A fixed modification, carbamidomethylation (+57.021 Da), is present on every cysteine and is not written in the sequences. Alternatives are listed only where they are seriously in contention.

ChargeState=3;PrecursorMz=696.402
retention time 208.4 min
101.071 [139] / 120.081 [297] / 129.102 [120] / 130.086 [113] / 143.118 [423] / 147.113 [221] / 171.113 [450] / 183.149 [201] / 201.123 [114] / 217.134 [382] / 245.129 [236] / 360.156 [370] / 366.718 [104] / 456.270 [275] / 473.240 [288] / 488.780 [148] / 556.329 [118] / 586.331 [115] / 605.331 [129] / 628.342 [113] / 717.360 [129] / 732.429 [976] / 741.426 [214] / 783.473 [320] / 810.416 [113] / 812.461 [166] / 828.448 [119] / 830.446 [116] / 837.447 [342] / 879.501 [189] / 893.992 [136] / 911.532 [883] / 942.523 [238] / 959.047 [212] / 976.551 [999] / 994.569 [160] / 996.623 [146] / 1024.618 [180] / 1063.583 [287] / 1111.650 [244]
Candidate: VAITRLEQISPFPFDLIK
Posterior probability: 0.99
Modified residues: none
Formula: C99H159N23O26
Theoretical neutral mass: 2086.1827 Da
Matched intensity: 82%
Protein: 2-oxoglutarate dehydrogenase-like, mitochondrial (OGDHL, Q9ULD0)
Protein positions: 911-928
Organism: Homo sapiens
Precursor neutral mass: 2086.184 Da
Residues the ladder does not order: I3-E7, P13-I17
Annotated peaks:
| m/z | ion |
|---|---|
| 101.071 | immonium Q |
| 120.081 | immonium F |
| 129.102 | y1-H2O |
| 130.086 | y1-NH3 |
| 143.118 | a2 |
| 147.113 | y1 |
| 171.113 | b2 |
| 201.123 | internal IS |
| 217.134 | internal PF-CO |
| 245.129 | internal PF |
| 360.156 | internal PFD |
| 366.718 | y6++ |
| 456.270 | b8++ |
| 473.240 | internal PFDL |
| 488.780 | y8++ |
| 556.329 | b10++ |
| 717.360 | internal PFPFDL |
| 732.429 | y6 |
| 783.473 | b7 |
| 879.501 | y7 |
| 893.992 | y15-NH3++ |
| 911.532 | b8 |
| 959.047 | y16++ |
| 976.551 | y8 |
| 994.569 | y17++ |
| 996.623 | a9 |
| 1024.618 | b9 |
| 1063.583 | y9 |
| 1111.650 | b10 |

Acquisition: The sample material stems from Homo sapiens. Sample conditions: method: Q Exactive, LC-MS/MS. Proteins were cut into peptides with trypsin. Ions fragmented via HCD.